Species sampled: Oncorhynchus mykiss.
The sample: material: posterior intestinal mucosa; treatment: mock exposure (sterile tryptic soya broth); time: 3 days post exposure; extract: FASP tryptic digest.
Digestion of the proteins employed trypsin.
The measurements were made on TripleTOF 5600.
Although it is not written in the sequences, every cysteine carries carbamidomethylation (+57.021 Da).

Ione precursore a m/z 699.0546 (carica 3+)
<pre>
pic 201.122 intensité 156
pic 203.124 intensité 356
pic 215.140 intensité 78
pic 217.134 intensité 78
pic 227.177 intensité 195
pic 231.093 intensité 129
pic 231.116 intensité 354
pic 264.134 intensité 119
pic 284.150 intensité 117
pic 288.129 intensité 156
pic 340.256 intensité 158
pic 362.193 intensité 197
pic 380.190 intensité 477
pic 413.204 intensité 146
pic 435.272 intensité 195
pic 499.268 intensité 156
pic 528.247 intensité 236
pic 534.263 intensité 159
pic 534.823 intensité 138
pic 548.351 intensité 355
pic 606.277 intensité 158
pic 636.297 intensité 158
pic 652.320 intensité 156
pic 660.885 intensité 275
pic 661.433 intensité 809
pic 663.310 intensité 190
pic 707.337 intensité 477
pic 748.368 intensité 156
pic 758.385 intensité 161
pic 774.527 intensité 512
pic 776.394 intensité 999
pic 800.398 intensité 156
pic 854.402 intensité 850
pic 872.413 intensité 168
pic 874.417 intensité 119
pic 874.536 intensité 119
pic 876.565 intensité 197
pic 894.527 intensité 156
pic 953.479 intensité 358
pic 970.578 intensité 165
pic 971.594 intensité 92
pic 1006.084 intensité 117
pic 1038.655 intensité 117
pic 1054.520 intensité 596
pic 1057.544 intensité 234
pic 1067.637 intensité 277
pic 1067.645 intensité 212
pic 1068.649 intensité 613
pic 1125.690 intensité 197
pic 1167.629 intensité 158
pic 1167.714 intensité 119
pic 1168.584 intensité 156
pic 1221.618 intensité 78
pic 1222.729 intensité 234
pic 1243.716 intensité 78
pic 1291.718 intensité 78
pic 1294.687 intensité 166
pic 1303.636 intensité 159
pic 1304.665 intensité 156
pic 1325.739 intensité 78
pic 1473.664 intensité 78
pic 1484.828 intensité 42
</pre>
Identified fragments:
- a2, 215.140
- b3, 380.190
- y3, 435.272
- y4, 548.351
- b5, 606.277
- b12-H2O++, 652.320
- y5, 661.433
- b6, 663.310
- b7-H2O, 758.385
- y6, 774.527
- b7, 776.394
- y8, 1038.655
- b10, 1057.544
- y10, 1222.729
- b12-H2O, 1303.636
Peptide call: EIHPEGLPPSYTIILLFR - high
Modifications: none
Elemental formula: C100H155N23O26
Precursor mass error: -4.5 ppm
Bond coverage: 10 of 17
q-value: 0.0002
Residues the ladder does not order: E1-H3, P4-E5, P9-S10, Y11-T12, L16-R18